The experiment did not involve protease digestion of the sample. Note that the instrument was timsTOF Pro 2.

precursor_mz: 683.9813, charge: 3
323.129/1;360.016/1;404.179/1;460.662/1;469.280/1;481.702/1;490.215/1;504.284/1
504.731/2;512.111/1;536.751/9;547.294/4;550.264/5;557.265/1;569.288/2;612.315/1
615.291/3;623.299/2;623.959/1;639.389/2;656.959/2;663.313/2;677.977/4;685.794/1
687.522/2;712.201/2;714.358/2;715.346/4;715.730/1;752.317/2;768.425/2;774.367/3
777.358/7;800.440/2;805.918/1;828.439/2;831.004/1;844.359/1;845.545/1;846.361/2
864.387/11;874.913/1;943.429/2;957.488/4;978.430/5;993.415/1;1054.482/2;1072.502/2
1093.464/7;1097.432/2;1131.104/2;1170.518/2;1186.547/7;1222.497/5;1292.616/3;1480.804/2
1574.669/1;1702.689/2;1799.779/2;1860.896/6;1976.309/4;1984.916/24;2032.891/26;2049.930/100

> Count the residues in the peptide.
Peptide length = 17 residues.

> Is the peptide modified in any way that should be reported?
Yes (acetylation on the N-terminus and oxidation on M1).

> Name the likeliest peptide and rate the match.
[+42.0106]-M[+15.9949]IKHFLEDNSDDAELSK (near certain)

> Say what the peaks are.
504.284 -> b4-64 | 536.751 -> b8^2 | 677.977 -> prec-18^3 | 685.794 -> b11-18^2 | 715.346 -> b5 | 752.317 -> b12^2 | 777.358 -> y7 | 800.440 -> a6 | 828.439 -> b6 | 864.387 -> y8 | 957.488 -> b7 | 978.430 -> y9 | 1054.482 -> b8-18 | 1072.502 -> b8 | 1093.464 -> y10 | 1186.547 -> b9 | 1222.497 -> y11 | 1574.669 -> b13 | 1799.779 -> b15-17 | 1860.896 -> y16 | 2049.930 -> prec

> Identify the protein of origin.
Septin-4 (Septin4, A0A096MJN4), residues 1 to 17.